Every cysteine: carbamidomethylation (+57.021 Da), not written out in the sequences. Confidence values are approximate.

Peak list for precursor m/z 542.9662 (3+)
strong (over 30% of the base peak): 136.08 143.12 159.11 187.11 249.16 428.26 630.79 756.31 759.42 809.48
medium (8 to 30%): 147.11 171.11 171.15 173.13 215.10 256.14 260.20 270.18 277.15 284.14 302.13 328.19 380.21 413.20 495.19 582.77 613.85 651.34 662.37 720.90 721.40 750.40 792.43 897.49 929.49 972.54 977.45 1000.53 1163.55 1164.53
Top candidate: SVDVLLAHCTASLIK, probability 0.99
Chemical formula: C71H123N19O22S | Backbone bonds with an ion: 8 of 14 | Protein match: Anion exchange transporter (SLC26A7, Q8TE54) | Residues: 601-615 | Measured neutral mass: 1625.877 Da | Residues whose order the peaks leave open: S1-V2, C9-L13
What each peak is:
147.11	y1
159.11	a2
187.11	b2
260.20	y2
302.13	b3
328.19	internal DVL
613.85	y11 2+
720.90	y13 2+
721.40	y13 2+ M+1
792.43	y7
929.49	y8
1000.53	y9

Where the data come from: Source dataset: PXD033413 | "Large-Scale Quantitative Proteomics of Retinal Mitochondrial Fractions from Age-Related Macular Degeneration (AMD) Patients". Organism: Homo sapiens. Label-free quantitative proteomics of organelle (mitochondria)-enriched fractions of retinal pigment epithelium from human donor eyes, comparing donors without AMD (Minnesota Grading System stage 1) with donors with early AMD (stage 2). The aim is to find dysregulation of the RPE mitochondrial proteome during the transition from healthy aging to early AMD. Recorded for this sample: material: retinal pigment epithelium, organelle-enriched fraction; clinical group: no AMD (Minnesota Grading System stage 1). Cleaved with trypsin. MS/MS acquired on Orbitrap Fusion Lumos.